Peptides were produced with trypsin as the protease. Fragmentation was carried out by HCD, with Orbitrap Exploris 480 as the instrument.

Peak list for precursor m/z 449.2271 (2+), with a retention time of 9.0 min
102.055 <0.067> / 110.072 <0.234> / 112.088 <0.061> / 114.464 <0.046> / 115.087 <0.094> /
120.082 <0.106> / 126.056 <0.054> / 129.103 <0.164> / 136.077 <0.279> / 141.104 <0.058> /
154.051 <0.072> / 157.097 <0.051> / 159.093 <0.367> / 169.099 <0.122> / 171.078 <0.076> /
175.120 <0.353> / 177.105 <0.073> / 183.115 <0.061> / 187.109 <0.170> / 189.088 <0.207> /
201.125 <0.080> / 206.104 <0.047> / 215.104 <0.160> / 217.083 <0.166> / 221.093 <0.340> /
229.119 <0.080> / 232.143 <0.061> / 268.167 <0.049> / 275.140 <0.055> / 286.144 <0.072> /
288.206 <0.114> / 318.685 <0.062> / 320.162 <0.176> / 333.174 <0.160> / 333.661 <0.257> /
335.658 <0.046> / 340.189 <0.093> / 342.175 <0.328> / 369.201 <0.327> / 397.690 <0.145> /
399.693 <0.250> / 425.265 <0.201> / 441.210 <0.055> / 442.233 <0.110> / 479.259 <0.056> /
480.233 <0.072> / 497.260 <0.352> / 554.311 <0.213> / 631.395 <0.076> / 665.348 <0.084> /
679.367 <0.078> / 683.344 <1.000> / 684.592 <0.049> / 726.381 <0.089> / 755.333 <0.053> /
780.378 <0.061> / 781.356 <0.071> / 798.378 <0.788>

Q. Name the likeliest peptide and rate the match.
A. VDEEHIR, 0.99

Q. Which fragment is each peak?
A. 102.055: Imm-E, 110.072: Imm-H, 112.088: Imm-R-NH3, 175.120: y_1, 187.109: a_2, 215.104: b_2, 288.206: y_2, 333.174: y_5-H2O^2, 342.175: y_5^2, 399.693: y_6^2, 425.265: y_3, 554.311: y_4, 683.344: y_5, 781.356: y_6-NH3, 798.378: y_6

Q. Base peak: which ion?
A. m/z 683.344 corresponds to y_5, i.e. the last 5 residues (EEHIR), charge 1+.

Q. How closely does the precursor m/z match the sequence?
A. The calculated m/z is 449.2249, so the error is +5.0 ppm.

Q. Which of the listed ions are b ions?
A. b2.

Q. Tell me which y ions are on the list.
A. y1, y2, y3, y4, y5 and y6.